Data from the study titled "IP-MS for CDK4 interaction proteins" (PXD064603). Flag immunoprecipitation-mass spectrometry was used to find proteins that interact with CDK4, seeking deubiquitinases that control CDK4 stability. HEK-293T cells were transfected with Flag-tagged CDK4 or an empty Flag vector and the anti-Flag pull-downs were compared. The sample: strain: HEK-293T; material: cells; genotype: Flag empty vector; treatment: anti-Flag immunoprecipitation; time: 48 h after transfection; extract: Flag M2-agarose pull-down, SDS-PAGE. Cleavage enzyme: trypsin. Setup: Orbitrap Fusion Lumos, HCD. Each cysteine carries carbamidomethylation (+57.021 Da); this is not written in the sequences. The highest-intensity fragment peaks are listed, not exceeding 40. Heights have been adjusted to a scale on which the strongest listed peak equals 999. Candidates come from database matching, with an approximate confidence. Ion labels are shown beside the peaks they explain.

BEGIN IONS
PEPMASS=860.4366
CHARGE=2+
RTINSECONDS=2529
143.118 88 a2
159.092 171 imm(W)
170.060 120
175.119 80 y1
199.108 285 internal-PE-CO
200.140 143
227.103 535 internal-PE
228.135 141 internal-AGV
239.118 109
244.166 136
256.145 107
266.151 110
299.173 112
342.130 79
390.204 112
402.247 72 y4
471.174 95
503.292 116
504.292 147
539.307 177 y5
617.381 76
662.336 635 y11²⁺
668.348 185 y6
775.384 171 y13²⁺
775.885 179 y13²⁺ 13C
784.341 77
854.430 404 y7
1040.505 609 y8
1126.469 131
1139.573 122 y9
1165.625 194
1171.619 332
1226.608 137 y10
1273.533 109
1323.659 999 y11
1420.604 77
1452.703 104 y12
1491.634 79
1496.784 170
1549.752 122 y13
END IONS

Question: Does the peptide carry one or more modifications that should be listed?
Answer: The answer is no.

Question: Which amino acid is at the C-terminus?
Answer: Arginine (R).

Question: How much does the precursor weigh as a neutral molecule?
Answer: Subtract 1.00728 from the m/z and multiply the result by 2: 1718.859 Da.

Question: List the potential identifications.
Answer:
  GLPEPSVWWEHAGVR	firm

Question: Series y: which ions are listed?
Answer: y1, y4, y5, y6, y7, y8, y9, y10, y11, y12 and y13.